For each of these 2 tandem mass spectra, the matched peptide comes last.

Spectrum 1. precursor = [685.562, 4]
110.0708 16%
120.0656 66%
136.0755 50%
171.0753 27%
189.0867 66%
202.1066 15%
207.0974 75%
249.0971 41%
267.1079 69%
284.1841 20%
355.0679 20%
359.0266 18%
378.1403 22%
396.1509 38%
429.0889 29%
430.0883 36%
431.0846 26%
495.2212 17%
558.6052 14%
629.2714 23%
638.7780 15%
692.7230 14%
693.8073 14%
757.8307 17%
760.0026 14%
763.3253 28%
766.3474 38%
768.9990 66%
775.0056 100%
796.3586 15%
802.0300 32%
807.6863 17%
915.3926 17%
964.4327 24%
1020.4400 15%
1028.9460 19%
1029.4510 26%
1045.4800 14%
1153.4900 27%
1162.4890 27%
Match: EHEVAQDDHLTQQYNEDRNPIST
Confidence in the match: good, 90%
Molecular formula: C113H171N35O45 | Share of listed intensity explained: 56% | Protein match: Semenogelin-2 (SEMG2, Q02383) | Residues: 560-582 | Termini: one end was not made by the enzyme
Explained peaks:
m/z 110.07: imm H
m/z 120.07: y1
m/z 136.08: imm Y
m/z 189.09: y2-H2O
m/z 207.10: y2
m/z 249.10: b2-H2O
m/z 267.11: b2
m/z 378.14: b3-H2O
m/z 396.15: b3
m/z 495.22: b4
m/z 629.27: b11-H2O++
m/z 693.81: b12-NH3++
m/z 757.83: b13-NH3++
m/z 766.35: b13++
m/z 775.01: b19+++
m/z 1045.48: y9
m/z 1153.49: b19-NH3++

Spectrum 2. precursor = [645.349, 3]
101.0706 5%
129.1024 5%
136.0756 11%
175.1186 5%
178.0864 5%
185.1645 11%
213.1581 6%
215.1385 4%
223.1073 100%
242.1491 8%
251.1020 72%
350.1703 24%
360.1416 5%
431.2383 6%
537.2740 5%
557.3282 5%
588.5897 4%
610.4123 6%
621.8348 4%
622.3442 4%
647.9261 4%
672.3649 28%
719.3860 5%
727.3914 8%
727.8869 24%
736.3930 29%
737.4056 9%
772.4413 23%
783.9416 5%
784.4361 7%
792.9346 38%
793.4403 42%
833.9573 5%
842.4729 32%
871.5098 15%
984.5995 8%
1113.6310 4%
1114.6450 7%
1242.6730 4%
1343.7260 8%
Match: SYVLQTEELVVNKQQR
Confidence in the match: firm, 99%
Molecular formula: C84H140N24O28 | Share of listed intensity explained: 90% | Protein match: Semenogelin-2 (SEMG2, Q02383) | Residues: 193-208 | Termini: one end was not made by the enzyme
Explained peaks:
m/z 101.07: imm Q
m/z 136.08: imm Y
m/z 175.12: y1
m/z 185.16: internal VL-CO
m/z 213.16: internal VL
m/z 223.11: a2
m/z 242.15: internal LQ
m/z 251.10: b2
m/z 350.17: b3
m/z 360.14: internal TEE
m/z 431.24: y3
m/z 557.33: y9++
m/z 621.83: y10++
m/z 672.36: y11++
m/z 727.39: y12-H2O++
m/z 727.89: y12-NH3++
m/z 736.39: y12++
m/z 772.44: y6
m/z 783.94: y13-H2O++
m/z 784.44: y13-NH3++
m/z 792.93: y13++
m/z 793.44: y13++ isotope
m/z 833.96: y14-NH3++
m/z 842.47: y14++
m/z 871.51: y7
m/z 984.60: y8
m/z 1113.63: y9
m/z 1242.67: y10
m/z 1343.73: y11

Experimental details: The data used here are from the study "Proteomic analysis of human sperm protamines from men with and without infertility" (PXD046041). The sample under study is from Homo sapiens. Experimental condition: material: sperm; extract: acid-extracted protamines, gel bands of protamine 1 and 2. Proteins were subjected to digestion with trypsin. The spectra were recorded on Orbitrap Fusion Lumos.